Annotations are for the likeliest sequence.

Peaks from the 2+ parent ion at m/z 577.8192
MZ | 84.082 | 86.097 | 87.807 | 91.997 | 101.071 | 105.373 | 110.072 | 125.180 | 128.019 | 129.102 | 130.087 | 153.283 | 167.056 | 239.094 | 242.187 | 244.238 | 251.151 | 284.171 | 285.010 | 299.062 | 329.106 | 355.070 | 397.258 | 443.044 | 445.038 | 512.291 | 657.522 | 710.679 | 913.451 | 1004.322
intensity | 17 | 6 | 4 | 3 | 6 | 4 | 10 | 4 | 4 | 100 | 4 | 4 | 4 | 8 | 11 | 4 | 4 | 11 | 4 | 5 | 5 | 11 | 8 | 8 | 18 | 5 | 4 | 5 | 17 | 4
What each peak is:
* 284.171 = y2
* 397.258 = y3
* 512.291 = y4
* 913.451 = y7
* 242.187 = b2
* 129.102 = y1-H2O
* 130.087 = y1-NH3
* 84.082 = imm. K-NH3
* 86.097 = imm. L/I
* 101.071 = imm. Q
* 110.072 = imm. H
Sequences that fit:
#1 LKSWQDLHK | 0.99
Formula: C53H83N15O14
Monoisotopic mass: 1153.6244 Da
Mass error: -0.5 ppm
Cleavages seen: 4 of 8
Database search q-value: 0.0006
Observed mass: 1153.624 Da

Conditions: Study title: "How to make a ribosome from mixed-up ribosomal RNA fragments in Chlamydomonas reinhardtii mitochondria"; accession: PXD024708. The biological source of the sample is Chlamydomonas reinhardtii. Enzyme used for proteolysis: trypsin. Instrument: Q Exactive.